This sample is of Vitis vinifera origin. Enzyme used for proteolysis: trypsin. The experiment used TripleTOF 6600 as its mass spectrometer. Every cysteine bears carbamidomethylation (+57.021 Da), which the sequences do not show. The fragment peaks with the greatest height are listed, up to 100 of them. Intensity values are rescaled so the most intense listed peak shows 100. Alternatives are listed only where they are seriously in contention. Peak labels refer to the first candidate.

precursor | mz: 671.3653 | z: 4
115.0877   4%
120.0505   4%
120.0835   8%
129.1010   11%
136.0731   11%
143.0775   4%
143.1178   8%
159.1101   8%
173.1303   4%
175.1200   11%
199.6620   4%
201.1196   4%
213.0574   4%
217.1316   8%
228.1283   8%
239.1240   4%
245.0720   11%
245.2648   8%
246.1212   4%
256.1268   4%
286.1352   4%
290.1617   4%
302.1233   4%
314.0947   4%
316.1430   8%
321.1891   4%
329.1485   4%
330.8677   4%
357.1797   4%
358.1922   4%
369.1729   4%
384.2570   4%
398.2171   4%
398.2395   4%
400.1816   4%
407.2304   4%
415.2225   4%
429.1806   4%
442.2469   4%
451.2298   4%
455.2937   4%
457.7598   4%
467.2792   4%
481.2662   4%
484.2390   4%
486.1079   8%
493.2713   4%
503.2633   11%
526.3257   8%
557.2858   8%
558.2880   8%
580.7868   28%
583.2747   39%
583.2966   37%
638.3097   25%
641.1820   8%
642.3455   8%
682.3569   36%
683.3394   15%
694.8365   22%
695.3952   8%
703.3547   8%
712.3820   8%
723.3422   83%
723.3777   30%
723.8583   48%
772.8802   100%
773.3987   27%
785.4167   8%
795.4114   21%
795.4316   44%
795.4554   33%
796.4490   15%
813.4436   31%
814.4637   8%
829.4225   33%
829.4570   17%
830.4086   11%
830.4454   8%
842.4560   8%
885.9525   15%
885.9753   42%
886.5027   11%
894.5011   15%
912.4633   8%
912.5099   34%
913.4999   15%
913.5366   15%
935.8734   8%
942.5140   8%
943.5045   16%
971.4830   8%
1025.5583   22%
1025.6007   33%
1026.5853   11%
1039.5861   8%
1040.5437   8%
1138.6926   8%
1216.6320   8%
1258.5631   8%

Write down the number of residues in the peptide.
26 residues in total.

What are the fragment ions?
- 115.0877: int. AA-CO
- 143.0775: int. AA
- 173.1303: int. TV-CO
- 175.1200: y1
- 201.1196: int. TV
- 286.1352: int. GID
- 321.1891: b7²⁺
- 329.1485: int. AAAD
- 357.1797: int. IDQ
- 384.2570: b4
- 398.2171: b9-H2O²⁺
- 407.2304: b9²⁺
- 455.2937: b5
- 503.2633: y4
- 526.3257: b6
- 580.7868: y10²⁺
- 638.3097: y11²⁺
- 694.8365: y12²⁺
- 695.3952: b8-NH3
- 703.3547: y6
- 712.3820: b8
- 723.3422: y13²⁺
- 772.8802: y14²⁺
- 795.4316: b9-H2O
- 796.4490: b9-NH3
- 813.4436: b9
- 829.4225: y15²⁺
- 885.9753: y16²⁺
- 894.5011: b10-H2O
- 912.5099: b10
- 913.4999: b10 iso1
- 1025.6007: b11
- 1138.6926: b12
- 1258.5631: y11-NH3

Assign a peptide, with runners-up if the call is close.
KIAAAADATVLIVGIDQSIEAEGRDR (0.99)

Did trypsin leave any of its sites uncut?
No cut occurred after K1 and R24, so the count is 2.